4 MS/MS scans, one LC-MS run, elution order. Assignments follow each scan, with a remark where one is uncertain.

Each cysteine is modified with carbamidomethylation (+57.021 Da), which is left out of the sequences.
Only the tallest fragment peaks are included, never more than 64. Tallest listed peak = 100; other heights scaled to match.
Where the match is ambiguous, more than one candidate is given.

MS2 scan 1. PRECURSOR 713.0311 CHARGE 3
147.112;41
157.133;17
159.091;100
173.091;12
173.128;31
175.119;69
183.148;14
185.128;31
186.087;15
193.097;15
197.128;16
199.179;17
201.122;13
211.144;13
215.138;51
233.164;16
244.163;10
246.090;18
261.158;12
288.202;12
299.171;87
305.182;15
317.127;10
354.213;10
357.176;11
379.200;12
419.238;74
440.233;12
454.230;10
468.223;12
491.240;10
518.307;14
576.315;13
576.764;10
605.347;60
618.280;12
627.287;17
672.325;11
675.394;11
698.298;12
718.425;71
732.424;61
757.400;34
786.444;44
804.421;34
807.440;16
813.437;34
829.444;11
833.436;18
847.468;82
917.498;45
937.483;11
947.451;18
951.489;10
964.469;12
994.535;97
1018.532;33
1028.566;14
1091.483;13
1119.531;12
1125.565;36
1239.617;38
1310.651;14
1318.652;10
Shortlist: {"NVQ[+0.9840]DQKIANMFELSVPFR": "35%", "NVQDQ[+0.9840]KIANMFELSVPFR": "30%", "N[+0.9840]VQDQKIANMFELSVPFR": "25%"}
Localization is not certain.
Identified fragments, taking the likeliest candidate:
* 175.12 = y1
* 419.24 = y3
* 518.31 = y4
* 605.35 = y5
* 718.43 = y6
* 847.47 = y7
* 994.54 = y8
* 1125.57 = y9
* 1239.62 = y10
* 1310.65 = y11
* 829.44 = y7-H2O
* 299.17 = IAN internal
* 317.13 = ANM internal

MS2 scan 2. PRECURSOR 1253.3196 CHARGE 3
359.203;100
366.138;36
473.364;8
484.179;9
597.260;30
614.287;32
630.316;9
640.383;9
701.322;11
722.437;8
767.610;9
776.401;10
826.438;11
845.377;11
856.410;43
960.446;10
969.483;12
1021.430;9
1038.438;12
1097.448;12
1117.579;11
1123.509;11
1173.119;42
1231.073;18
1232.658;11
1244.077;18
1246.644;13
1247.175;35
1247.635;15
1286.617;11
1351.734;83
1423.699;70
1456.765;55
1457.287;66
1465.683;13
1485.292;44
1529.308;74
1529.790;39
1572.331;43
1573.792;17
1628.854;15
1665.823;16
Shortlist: {"NANSNLSSGPLPIFPLEQLVNKPVEELPEGVDPSR isolated at M+1": "90%"}
Mods: none
Cleavages seen: 15 of 34
Identified fragments:
* 359.20 = y3
* 630.32 = y6
* 856.41 = y8
* 969.48 = y9
* 1423.70 = y13
* 776.40 = y14 2+
* 1665.82 = y15
* 1173.12 = y21 2+
* 1246.64 = y22 2+
* 1351.73 = y24 2+
* 1456.77 = y26 2+
* 1485.29 = y27 2+
* 1572.33 = y29 2+
* 1628.85 = y30 2+
* 614.29 = b6
* 701.32 = b7
* 845.38 = b9
* 484.18 = b5-NH3
* 597.26 = b6-NH3
* 1247.64 = b13-H2O

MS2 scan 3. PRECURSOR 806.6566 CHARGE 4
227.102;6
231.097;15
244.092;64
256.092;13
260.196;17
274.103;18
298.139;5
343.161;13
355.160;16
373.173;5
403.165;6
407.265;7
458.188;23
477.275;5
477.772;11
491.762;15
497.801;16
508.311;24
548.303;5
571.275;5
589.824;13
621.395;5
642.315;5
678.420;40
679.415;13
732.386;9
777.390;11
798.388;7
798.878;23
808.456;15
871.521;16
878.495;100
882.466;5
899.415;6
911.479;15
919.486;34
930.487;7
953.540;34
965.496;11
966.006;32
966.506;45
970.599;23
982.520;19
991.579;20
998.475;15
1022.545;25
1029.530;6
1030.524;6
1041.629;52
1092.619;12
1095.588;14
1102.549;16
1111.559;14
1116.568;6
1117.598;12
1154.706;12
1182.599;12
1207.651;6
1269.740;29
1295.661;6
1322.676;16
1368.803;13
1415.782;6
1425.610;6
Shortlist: {"AEPEADKGTVLALTENNFDDTIAEGITFIK isolated at M+1": "80%"}
Identified fragments:
* 260.20 = y2
* 407.27 = y3
* 508.31 = y4
* 621.40 = y5
* 678.42 = y6
* 878.50 = y8
* 991.58 = y9
* 1092.62 = y10
* 1207.65 = y11
* 1322.68 = y12
* 298.14 = b3
* 899.42 = b9
* 998.48 = b10
* 1111.56 = b11
* 1182.60 = b12

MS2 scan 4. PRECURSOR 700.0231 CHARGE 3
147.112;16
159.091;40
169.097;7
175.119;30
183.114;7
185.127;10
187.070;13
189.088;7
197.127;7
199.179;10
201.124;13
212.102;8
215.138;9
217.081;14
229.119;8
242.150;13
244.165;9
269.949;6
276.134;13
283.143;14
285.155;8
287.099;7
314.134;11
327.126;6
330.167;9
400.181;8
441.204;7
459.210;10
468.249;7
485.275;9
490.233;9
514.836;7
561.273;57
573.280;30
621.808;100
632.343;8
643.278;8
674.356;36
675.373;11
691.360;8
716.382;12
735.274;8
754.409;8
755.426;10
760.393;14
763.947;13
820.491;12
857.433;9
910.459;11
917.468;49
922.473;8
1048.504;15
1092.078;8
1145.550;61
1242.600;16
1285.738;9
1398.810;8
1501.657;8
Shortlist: {"LDNGLLQTPPMGWLAWER isolated at M+1": "90%"}
Mods: none
Cleavages seen: 11 of 17
Identified fragments:
* 175.12 = y1
* 490.23 = y3
* 561.27 = y4
* 674.36 = y5
* 917.47 = y7
* 1048.50 = y8
* 1145.55 = y9
* 573.28 = y9 2+
* 1242.60 = y10
* 621.81 = y10 2+
* 229.12 = b2
* 400.18 = b4
* 754.41 = b7
* 201.12 = a2
* 185.13 = LA internal
* 242.15 = LQ internal
* 285.16 = NGL internal
* 287.10 = DNG internal
* 159.09 = W immonium

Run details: Source species: Homo sapiens. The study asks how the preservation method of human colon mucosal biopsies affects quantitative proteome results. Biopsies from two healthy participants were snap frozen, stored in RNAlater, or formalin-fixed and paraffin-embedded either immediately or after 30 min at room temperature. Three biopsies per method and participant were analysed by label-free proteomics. Sample conditions: material: colon mucosal biopsy (sigmoid colon); clinical group: healthy; treatment: snap frozen; time: 0 min before stabilization; method: label-free nanoLC-MS/MS, Q Exactive Plus, positive HCD. Fragmentation was done with HCD.